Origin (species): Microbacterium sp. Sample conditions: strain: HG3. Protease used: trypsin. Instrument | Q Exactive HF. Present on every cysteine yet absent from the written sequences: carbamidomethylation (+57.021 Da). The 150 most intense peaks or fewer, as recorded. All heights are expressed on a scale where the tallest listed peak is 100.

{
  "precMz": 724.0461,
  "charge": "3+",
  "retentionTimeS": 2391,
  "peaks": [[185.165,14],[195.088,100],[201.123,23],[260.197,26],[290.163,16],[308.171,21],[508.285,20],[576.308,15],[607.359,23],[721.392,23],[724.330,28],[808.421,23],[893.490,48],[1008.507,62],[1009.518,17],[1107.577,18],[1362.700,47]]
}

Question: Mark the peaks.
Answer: 260.197 is y2 | 893.490 is y8 | 1008.507 is y9 | 1107.577 is y10 | 1362.700 is y13 | 195.088 is b2 | 308.171 is b3 | 508.285 is b5 | 607.359 is b6 | 721.392 is b7 | 808.421 is b8 | 290.163 is b3-H2O | 201.123 is IS internal | 1009.518 is y9 isotope

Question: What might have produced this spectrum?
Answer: HGISIVNSPGTVDAGYRGEIK
Match probability: 99%
Also possible: none in contention

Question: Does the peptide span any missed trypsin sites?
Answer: Uncut after R17; total 1.